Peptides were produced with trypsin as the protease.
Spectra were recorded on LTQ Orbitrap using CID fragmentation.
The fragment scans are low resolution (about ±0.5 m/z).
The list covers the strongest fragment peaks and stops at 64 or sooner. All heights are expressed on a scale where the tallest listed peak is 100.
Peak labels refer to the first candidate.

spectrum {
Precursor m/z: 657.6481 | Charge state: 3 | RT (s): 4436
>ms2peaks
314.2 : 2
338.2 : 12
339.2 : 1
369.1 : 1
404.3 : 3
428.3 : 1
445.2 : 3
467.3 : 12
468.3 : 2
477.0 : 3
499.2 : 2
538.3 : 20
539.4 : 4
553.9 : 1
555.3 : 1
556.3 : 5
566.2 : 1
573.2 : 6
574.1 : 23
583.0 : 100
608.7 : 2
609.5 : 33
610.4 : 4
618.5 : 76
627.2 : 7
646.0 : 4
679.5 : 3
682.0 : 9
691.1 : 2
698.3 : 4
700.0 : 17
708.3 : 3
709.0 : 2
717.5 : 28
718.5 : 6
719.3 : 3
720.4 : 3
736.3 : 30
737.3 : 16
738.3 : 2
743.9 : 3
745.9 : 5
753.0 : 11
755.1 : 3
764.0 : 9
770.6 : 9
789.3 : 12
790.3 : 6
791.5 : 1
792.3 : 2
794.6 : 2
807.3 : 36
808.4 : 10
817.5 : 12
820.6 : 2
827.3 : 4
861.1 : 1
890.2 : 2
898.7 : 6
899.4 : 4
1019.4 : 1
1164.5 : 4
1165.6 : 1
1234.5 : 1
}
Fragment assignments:
583.0: y10 2+
618.5: y11 2+
807.3: b7
609.5: y5
736.3: b6
717.5: b13 2+
574.1: y10-H2O 2+ or y10-NH3 2+
538.3: y4
700.0: y12 2+
467.3: y3
789.3: b7-H2O
817.5: b15 2+
338.2: y2
753.0: b14 2+
808.4: b7 isotope
682.0: b12 2+
764.0: y13 2+
573.2: b5
556.3: b5-NH3
610.4: y5 isotope
539.4: y4 isotope
1164.5: y10
743.9: b14-H2O 2+
445.2: b4
477.0: y8 2+
468.3: y3 isotope
820.6: y14 2+
1165.6: y10 isotope
Likeliest peptide: MTVIQYAPDSQQAAEYR 0.99
PTMs: none | Elemental formula: C85H131N23O29S | Monoisotopic mass: 1969.9204 Da | Observed mass: 1969.922 Da